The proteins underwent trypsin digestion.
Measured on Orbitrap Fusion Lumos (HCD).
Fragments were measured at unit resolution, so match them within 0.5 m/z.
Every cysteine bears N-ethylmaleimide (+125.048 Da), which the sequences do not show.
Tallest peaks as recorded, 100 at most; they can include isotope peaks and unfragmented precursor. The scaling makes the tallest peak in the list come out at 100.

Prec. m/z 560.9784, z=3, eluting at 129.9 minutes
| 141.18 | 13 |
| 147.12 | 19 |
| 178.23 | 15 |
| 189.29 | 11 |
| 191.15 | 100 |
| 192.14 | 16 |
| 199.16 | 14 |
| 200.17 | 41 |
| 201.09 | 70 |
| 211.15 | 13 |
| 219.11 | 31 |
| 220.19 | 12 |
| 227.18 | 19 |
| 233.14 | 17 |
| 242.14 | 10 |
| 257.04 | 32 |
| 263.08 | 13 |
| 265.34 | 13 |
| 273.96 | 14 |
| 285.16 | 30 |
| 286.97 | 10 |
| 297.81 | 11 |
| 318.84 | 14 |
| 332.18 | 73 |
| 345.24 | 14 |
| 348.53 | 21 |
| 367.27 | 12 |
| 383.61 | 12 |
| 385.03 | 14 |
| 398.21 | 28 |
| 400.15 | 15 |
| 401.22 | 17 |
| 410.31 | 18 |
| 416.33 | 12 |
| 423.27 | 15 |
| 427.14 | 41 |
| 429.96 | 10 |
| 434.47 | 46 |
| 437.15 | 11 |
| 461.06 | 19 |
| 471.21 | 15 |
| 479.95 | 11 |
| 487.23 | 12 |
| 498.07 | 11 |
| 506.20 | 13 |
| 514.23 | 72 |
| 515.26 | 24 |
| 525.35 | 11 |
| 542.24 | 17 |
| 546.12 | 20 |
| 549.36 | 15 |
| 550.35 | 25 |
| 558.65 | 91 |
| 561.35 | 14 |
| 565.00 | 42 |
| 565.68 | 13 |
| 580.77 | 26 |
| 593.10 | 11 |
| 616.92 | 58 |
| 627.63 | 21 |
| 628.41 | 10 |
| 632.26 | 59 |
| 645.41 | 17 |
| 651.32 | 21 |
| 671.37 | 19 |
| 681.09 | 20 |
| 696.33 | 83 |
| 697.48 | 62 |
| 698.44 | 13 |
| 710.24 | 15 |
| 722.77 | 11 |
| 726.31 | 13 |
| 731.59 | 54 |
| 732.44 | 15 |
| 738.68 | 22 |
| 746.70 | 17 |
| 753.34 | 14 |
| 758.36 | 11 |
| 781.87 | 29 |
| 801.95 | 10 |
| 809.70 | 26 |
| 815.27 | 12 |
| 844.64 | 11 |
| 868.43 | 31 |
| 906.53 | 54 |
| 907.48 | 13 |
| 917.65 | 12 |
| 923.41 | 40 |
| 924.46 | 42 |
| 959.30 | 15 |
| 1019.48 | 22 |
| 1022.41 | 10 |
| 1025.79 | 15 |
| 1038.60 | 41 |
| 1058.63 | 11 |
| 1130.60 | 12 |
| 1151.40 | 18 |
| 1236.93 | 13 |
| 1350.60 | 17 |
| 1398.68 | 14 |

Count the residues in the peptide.
15 residues in total.

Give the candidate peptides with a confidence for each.
AFLISLLNLFDDTAK
Match confidence: 0.99

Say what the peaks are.
a2 at 191.15, y6 at 696.33, b3 at 332.18, b2-H2O or y2-NH3 at 201.09, y2-H2O at 200.17, y8 at 923.41, b2 at 219.11, y9-NH3 at 1019.48, y1 at 147.12, b6 at 645.41, y5 at 549.36

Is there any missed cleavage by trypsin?
Count: 0.

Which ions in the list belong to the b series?
b2, b3 and b6.

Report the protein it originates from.
Nipped-B-like protein (NIPBL, Q6KC79, Homo sapiens), residues 2408 to 2422 (not unique: other genes encoding it, 1).

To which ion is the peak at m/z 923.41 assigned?
Ion y8 is the peak at m/z 923.41: the last 8 residues (NLFDDTAK), charge 1+.